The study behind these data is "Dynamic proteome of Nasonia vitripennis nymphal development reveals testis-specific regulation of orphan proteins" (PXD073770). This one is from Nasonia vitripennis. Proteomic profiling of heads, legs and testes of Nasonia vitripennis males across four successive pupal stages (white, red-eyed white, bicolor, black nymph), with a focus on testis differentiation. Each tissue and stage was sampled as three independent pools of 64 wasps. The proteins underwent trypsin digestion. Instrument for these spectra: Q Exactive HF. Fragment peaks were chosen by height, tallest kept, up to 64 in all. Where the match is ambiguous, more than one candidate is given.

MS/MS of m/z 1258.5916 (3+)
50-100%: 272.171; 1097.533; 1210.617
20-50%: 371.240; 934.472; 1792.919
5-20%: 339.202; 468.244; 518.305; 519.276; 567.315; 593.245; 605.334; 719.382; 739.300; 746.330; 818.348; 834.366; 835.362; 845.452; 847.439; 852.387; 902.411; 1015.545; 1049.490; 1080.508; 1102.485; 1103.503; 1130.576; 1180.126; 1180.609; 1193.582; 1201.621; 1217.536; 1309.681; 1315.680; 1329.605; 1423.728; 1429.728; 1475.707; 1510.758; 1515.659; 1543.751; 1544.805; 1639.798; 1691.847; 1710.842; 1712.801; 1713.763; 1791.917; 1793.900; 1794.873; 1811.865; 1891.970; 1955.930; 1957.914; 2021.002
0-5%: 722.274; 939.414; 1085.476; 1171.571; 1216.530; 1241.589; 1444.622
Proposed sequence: FSFNNEISYNLDAFGVGSTAESNVIYSQNSFVPR 99%
Mods: none
Elemental formula: C169H245N43O56
Explained intensity: 67%
Cleavages seen: 24 of 33
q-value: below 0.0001
Organism: Nasonia vitripennis
Fragment assignments: 272.171 y2 | 371.240 y3 | 518.305 y4 | 605.334 y5 | 719.382 y6 | 722.274 b6-NH3 | 739.300 b6 | 834.366 b7-H2O | 835.362 b7-NH3 | 847.439 y7 | 852.387 b7 | 934.472 y8 | 939.414 b8 | 1080.508 y9-NH3 | 1097.533 y9 | 1102.485 b9 | 1193.582 y10-NH3 | 1210.617 y10 | 1216.530 b10 | 1217.536 b10 13C | 1309.681 y11 | 1329.605 b11 | 1423.728 y12 | 1444.622 b12 | 1510.758 y13 | 1515.659 b13 | 1639.798 y14 | 1710.842 y15 | 1793.900 y16-H2O | 1794.873 y16-NH3 | 1811.865 y16 | 1955.930 y18